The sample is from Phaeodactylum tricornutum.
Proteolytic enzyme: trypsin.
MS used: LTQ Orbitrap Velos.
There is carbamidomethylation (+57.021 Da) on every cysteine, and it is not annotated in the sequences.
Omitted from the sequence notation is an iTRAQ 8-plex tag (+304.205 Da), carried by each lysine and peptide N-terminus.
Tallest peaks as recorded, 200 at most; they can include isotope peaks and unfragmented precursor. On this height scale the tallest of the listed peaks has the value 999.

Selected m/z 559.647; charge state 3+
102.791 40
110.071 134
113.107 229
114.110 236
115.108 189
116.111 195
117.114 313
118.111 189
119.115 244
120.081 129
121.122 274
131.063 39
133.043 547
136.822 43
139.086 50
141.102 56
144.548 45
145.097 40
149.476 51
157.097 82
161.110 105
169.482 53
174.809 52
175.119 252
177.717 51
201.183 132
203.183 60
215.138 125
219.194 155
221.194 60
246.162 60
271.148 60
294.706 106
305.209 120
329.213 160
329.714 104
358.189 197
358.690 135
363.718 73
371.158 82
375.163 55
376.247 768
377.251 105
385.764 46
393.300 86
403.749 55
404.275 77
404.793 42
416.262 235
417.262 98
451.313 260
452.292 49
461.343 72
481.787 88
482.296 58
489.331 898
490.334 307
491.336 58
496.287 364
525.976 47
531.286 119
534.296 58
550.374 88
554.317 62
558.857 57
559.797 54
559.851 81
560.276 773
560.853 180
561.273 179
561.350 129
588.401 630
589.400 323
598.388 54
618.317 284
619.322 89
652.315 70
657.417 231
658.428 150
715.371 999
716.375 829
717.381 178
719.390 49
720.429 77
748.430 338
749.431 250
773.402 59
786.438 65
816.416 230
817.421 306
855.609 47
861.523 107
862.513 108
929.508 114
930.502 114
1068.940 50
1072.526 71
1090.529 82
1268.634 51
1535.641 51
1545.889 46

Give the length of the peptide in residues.
A total of 13 residues.

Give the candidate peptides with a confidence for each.
AIVCLTPSDAVAR
Match confidence: confident

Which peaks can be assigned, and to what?
reporter ion	113.107
reporter ion	114.110
reporter ion	115.108
reporter ion	116.111
reporter ion	117.114
reporter ion	118.111
reporter ion	119.115
reporter ion	121.122
immonium C(cam)	133.043
y1	175.119
internal-LT	215.138
tag ion	305.209
y7++	358.189
y7++ iso1	358.690
internal-PSDA	371.158
b1	376.247
b1 iso1	377.251
y4	416.262
y4 iso1	417.262
a2	461.343
b2	489.331
b2 iso1	490.334
b2 iso2	491.336
y5	531.286
b3	588.401
b3 iso1	589.400
y6	618.317
y6 iso1	619.322
y7	715.371
y7 iso1	716.375
y7 iso2	717.381
b4	748.430
b4 iso1	749.431
y8	816.416
b5	861.523
y9	929.508

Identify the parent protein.
Pyruvate kinase (PK3, Q2TSW8), residues 435 to 447.

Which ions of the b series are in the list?
b1, b2, b3, b4 and b5.

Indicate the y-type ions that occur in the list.
y1, y4, y5, y6, y7, y8 and y9.

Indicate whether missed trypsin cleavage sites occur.
It has none.